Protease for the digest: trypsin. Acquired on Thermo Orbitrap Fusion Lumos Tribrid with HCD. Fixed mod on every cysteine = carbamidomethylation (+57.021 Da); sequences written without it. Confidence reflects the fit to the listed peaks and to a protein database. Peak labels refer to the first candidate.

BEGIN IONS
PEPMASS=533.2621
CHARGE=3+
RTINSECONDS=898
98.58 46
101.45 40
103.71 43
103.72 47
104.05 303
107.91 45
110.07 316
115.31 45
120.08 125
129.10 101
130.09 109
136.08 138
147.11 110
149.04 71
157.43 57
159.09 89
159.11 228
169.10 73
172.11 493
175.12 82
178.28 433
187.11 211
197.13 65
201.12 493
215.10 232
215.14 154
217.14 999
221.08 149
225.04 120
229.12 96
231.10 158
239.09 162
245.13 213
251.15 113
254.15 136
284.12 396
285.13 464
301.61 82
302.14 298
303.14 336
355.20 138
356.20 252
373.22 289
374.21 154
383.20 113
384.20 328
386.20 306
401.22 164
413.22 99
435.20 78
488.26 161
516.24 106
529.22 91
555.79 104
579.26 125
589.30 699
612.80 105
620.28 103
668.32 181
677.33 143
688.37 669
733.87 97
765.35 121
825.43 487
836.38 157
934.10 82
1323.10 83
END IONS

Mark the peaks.
175.12 (y1 +R), 488.26 (y5), 589.30 (y6 +T), 688.37 (y7 +V), 825.43 (y8 +H), 413.22 (y8++), 612.80 (y12++), 677.33 (y13++ +E), 733.87 (y14++ +L), 245.13 (b2 +ML), 668.32 (y13-H2O++), 217.14 (a2), 386.20 (internal-VTQG), 104.05 (imm M), 110.07 (imm H)

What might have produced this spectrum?
MLEDGNLHVTQGAGR
Posterior probability: 0.99
Lower-ranked matches: none

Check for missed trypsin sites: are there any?
It has none.

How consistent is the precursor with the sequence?
m/z calculated: 533.2632. Resulting error: -2.1 ppm.